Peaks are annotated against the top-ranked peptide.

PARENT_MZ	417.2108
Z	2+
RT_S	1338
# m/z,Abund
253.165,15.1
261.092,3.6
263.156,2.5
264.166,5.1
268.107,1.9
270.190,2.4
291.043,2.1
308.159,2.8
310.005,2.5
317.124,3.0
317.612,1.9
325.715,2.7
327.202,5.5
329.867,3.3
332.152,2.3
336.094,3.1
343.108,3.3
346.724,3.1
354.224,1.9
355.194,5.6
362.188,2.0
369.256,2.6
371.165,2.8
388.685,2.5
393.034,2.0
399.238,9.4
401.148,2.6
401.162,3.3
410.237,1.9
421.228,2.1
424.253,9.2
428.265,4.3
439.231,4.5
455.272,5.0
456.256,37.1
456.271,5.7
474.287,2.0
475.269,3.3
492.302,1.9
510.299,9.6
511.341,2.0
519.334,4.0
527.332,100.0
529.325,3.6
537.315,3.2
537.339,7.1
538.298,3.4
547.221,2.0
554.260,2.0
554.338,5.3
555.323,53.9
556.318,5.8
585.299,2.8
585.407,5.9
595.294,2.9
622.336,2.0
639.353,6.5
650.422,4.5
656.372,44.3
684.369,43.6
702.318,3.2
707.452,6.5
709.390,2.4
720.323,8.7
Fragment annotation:
253.165,b2-NH3
261.092,y2-H2O
270.190,b2
399.238,b3
439.231,b4-NH3
456.256,b4
527.332,a5
537.315,b5-H2O
538.298,b5-NH3
555.323,b5
656.372,a6
684.369,b6
702.318,y6-H2O
720.323,y6
Peptide matches:
  LREGVEM [0.99]
Modified residues: none; Molecular formula: C34H60N10O12S; Theoretical neutral mass: 832.4113 Da; Mass error: -5.1 ppm; Share of listed intensity explained: 65%; Bond coverage: 6 of 6; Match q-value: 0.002; Taxon: Caulobacter vibrioides; Specificity: one end was not made by the enzyme; Order not fixed by the main ion series: none

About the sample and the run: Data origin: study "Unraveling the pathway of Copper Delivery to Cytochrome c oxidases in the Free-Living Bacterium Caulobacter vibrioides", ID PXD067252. Material from Caulobacter vibrioides NA1000 was analysed. The digesting enzyme was trypsin. Acquired on timsTOF Pro.